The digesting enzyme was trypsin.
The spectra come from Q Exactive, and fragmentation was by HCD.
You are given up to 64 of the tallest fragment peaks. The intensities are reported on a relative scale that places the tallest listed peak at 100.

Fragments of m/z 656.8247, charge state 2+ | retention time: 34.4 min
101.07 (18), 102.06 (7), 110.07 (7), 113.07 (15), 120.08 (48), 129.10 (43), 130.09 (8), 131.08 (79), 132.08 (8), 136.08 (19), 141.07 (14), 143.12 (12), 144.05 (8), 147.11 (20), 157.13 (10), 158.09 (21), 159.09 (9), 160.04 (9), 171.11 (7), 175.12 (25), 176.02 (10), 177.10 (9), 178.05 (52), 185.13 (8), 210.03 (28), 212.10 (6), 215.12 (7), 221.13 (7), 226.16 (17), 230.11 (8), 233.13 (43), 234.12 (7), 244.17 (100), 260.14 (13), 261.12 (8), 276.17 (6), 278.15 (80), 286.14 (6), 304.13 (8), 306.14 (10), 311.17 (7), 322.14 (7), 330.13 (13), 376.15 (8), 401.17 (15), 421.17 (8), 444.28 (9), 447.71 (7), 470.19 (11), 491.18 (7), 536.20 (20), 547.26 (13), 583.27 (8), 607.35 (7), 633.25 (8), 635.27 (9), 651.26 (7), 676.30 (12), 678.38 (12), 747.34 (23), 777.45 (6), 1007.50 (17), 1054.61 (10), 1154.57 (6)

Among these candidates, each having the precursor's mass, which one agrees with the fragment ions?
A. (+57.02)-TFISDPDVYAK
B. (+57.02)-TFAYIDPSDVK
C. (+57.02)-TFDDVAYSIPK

Choice C ((+57.02)-TFDDVAYSIPK). Match counts for b and y ions: 5 for A, 4 for B and 12 for C.

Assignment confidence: 0.85
Annotated peaks: 120.08 -> F immonium | 129.10 -> y1-H2O | 130.09 -> y1-NH3 | 131.08 -> a1 | 136.08 -> Y immonium | 143.12 -> internal VA-CO | 147.11 -> y1 | 171.11 -> internal VA | 226.16 -> y2-H2O | 244.17 -> y2 | 278.15 -> a2 | 286.14 -> internal DVA | 304.13 -> internal AYS-H2O | 306.14 -> b2 | 322.14 -> internal AYS | 330.13 -> internal DDV | 401.17 -> internal DDVA | 421.17 -> b3 | 444.28 -> y4 | 536.20 -> b4 | 607.35 -> y5 | 635.27 -> b5 | 678.38 -> y6 | 777.45 -> y7 | 1007.50 -> y9 | 1154.57 -> y10